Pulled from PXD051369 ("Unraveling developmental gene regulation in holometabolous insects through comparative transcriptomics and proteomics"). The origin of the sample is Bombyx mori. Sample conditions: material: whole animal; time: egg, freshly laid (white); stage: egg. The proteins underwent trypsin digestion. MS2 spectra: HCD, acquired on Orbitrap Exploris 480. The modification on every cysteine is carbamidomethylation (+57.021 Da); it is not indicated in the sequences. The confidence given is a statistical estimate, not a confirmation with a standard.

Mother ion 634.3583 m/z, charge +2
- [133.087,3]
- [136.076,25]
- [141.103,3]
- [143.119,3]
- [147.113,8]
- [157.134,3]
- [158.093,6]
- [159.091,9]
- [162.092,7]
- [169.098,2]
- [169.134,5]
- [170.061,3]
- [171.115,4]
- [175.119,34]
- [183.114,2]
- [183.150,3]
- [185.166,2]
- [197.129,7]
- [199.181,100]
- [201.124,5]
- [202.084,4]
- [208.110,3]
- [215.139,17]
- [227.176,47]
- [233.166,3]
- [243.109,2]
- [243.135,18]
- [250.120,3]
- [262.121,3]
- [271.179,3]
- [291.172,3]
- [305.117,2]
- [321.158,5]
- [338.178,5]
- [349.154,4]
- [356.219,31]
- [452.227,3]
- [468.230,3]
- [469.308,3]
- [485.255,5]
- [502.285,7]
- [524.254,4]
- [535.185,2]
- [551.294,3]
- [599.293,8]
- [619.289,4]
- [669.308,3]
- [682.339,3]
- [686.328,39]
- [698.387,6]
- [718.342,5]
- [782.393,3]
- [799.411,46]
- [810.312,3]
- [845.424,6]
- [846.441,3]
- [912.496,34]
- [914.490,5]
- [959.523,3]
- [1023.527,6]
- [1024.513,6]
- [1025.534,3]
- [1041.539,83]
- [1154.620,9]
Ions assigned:
136.076	imm. Y
158.093	y1-NH3
175.119	y1
183.114	int(LS-H2O)
199.181	a2
201.124	int(LS)
202.084	int(SN)
215.139	int(IE-CO)
227.176	b2
243.135	int(IE)
262.121	int(NF)
321.158	y2-NH3
349.154	int(SNF)
356.219	b3
468.230	y3-NH3
469.308	b4
485.255	y3
599.293	y4
686.328	y5
799.411	y6
912.496	y7
1023.527	y8-H2O
1024.513	y8-NH3
1041.539	y8
1154.620	y9
Candidates:
#1 IIEILSNFYR: high, 99%
Modifications: none
Chemical formula: C60H94N14O16
Theoretical neutral mass: 1266.6972 Da
Precursor error: +3.8 ppm
Matched intensity: 78%